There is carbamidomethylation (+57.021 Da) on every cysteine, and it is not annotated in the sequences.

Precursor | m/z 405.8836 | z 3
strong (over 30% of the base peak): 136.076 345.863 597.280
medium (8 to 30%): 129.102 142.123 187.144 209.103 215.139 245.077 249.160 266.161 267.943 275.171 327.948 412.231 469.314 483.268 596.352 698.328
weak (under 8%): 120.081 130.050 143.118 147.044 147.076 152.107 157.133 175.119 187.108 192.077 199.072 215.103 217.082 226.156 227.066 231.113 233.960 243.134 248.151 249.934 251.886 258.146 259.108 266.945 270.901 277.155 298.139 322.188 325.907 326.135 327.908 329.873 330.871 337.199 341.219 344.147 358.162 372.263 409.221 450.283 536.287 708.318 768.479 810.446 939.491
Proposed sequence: YLEDVIAHKQ [firm]
Mods: none
Monoisotopic mass: 1214.6295 Da
Share of listed intensity explained: 40%
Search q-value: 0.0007
Neutral mass: 1214.629 Da
Specificity: one end was not made by the enzyme
Stretches of unproven order: Y1-L2, D4-V5
Identified fragments: 130.050 -> y1-NH3, 136.076 -> Imm-Y, 147.076 -> y1, 249.160 -> a2, 258.146 -> y2-NH3, 275.171 -> y2, 277.155 -> b2, 322.188 -> int. IAH, 326.135 -> int. EDV-H2O, 337.199 -> int. AHK, 344.147 -> int. EDV, 358.162 -> int. LED, 412.231 -> y3, 450.283 -> int. IAHK, 483.268 -> y4, 596.352 -> y5, 810.446 -> y7, 939.491 -> y8

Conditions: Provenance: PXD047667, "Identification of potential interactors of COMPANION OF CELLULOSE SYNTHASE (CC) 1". The biological material was derived from Arabidopsis thaliana. Experimental condition: material: seedlings; time: 10 days growth; medium: liquid half-strength Murashige and Skoog with 1% sucrose; extract: microsomal fraction, anti-GFP immunoprecipitation. Protein digestion was performed with trypsin. The peptide ions were fragmented by HCD; the mass spectrometer was Q Exactive HF.